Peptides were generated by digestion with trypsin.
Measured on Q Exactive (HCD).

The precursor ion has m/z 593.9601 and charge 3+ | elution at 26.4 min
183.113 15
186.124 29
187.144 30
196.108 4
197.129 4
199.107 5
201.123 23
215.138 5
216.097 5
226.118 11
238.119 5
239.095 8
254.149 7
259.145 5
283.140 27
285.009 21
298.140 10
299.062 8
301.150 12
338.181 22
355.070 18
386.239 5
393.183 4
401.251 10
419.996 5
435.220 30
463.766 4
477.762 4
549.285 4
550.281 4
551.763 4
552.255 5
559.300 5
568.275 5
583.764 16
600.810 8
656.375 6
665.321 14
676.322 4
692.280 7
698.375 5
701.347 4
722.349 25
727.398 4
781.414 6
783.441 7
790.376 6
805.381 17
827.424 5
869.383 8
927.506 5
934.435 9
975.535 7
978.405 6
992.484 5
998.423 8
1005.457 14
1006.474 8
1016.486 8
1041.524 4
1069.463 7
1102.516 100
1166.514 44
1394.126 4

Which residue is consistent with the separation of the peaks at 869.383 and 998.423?
A gap of 129.040 fits glutamate (E), residue mass 129.043.

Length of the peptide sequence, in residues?
16 residues.

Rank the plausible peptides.
VTIDGKPAEM(+15.99)GPTEYR (confident, 99%)

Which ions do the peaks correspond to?
m/z 183.113: b2-H2O
m/z 201.123: b2
m/z 298.140: internal PAE
m/z 301.150: internal DGK
m/z 338.181: y2
m/z 551.763: y10-CH4SO++
m/z 568.275: y4
m/z 583.764: y10++
m/z 665.321: y5
m/z 676.322: y12++
m/z 722.349: y6
m/z 790.376: y14++
m/z 805.381: y7-CH4SO
m/z 869.383: y7
m/z 998.423: y8
m/z 1069.463: y9
m/z 1102.516: y10-CH4SO
m/z 1166.514: y10